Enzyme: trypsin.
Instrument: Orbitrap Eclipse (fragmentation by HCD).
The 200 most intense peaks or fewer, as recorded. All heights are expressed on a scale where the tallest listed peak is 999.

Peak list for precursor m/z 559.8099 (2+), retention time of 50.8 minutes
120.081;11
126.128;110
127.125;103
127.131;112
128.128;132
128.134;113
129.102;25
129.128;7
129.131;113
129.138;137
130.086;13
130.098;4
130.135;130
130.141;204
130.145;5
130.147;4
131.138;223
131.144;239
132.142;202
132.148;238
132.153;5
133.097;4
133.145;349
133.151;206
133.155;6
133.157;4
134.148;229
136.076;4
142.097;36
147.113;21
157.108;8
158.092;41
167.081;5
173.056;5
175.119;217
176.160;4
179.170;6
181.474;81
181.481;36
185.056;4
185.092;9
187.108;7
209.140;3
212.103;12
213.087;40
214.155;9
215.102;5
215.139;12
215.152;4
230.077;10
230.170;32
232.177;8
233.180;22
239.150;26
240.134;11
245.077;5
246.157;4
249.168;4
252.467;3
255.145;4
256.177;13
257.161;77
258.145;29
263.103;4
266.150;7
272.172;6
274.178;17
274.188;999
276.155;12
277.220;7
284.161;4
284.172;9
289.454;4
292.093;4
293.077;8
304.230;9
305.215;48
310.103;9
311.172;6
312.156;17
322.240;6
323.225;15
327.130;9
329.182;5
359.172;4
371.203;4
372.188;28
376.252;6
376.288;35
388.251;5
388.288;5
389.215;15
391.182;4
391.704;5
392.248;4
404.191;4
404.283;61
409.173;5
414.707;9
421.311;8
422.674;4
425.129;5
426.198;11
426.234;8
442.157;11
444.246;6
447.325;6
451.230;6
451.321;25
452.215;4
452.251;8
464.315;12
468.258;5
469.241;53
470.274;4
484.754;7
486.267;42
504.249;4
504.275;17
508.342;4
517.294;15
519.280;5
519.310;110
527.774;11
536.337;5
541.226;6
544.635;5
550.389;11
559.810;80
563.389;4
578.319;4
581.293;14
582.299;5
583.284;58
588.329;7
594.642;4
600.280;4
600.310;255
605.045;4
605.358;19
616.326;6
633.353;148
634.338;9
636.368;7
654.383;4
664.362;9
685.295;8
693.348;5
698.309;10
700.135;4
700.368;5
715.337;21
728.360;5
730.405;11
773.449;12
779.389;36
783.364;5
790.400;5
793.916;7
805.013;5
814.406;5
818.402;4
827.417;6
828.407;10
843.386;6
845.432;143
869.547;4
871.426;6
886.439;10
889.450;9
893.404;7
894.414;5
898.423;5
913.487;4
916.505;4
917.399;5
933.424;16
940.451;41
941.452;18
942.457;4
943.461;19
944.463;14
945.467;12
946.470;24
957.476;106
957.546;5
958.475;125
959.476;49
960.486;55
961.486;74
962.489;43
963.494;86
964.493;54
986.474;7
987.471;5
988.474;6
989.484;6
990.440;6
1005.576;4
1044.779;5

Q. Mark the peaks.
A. 175.119 = y1 | 274.188 = y2 | 389.215 = y3 | 486.267 = y4 | 600.310 = y5 | 715.337 = y6 | 404.283 = b1 | 519.310 = b2 | 633.353 = b3 | 730.405 = b4 | 845.432 = b5 | 157.108 = y1-H2O | 158.092 = y1-NH3 | 256.177 = y2-H2O | 257.161 = y2-NH3 | 371.203 = y3-H2O | 372.188 = y3-NH3 | 468.258 = y4-H2O | 469.241 = y4-NH3 | 583.284 = y5-NH3 | 698.309 = y6-NH3 | 616.326 = b3-NH3 | 827.417 = b5-H2O | 828.407 = b5-NH3 | 376.288 = a1 | 605.358 = a3 | 559.810 = precursor^2 | 185.092 = internal PD-CO | 187.108 = internal DV-CO | 212.103 = internal NP | 213.087 = internal PD | 215.102 = internal DV | 230.077 = internal DN | 312.156 = internal PDV | 327.130 = internal DNP | 426.198 = internal NPDV | 442.157 = internal DNPD | 305.215 = cleaved tag | 126.128 = reporter | 127.125 = reporter | 127.131 = reporter | 128.128 = reporter | 128.134 = reporter | 129.128 = reporter | 129.131 = reporter | 129.138 = reporter | 130.135 = reporter | 130.141 = reporter | 130.145 = reporter | 130.147 = reporter | 131.138 = reporter | 131.144 = reporter | 132.142 = reporter | 132.148 = reporter | 132.153 = reporter | 133.145 = reporter | 133.151 = reporter | 133.155 = reporter | 133.157 = reporter | 134.148 = reporter

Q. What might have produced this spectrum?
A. (+304.21)-VDNPDVR
ID confidence: 0.99

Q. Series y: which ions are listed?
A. y1, y2, y3, y4, y5 and y6.

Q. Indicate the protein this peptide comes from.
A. Hepatoma-derived growth factor-related protein 2 (Hdgfl2, Q3UMU9, Mus musculus), residues 484 to 490.

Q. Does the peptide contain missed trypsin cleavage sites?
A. None.